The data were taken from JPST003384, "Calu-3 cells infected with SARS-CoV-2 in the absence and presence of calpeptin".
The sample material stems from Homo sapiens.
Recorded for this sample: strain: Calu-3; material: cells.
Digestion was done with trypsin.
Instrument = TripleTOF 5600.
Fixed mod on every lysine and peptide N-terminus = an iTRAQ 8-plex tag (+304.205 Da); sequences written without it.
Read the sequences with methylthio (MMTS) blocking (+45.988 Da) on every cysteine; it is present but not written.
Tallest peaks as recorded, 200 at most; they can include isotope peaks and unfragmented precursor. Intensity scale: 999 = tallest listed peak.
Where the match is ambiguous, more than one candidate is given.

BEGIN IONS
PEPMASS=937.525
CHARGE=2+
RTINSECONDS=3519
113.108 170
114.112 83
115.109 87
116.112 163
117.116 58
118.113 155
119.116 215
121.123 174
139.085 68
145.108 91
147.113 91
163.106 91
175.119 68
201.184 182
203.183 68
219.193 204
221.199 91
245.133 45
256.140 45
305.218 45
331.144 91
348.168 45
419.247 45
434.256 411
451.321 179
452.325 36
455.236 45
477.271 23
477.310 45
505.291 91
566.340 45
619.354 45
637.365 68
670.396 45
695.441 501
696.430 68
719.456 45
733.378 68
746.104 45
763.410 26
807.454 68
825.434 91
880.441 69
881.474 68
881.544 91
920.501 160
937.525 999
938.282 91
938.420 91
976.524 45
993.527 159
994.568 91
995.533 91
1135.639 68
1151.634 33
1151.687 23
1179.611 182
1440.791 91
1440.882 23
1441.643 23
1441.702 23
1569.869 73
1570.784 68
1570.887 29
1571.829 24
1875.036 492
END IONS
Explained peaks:
451.32 → y1
695.44 → y3
1440.79 → y9
434.26 → b1
505.29 → b2
733.38 → b4
880.44 → b5
993.53 → b6
1179.61 → b7
937.53 → parent 2+
113.11 → reporter
114.11 → reporter
115.11 → reporter
116.11 → reporter
117.12 → reporter
118.11 → reporter
119.12 → reporter
121.12 → reporter
452.33 → y1 iso1
Potential peptides: {"EANNFLWPFK": "almost certain"}
PTMs: only the fixed ones
Molecular formula: C76[13C]14H132N20[15N]2O21
Theoretical neutral mass: 1873.0348 Da
Source protein: Large ribosomal subunit protein uL30 (RPL7, P18124)
Location: 203-212
Organism: Homo sapiens
Measured neutral mass: 1873.035 Da
Stretches of unproven order: P8-F9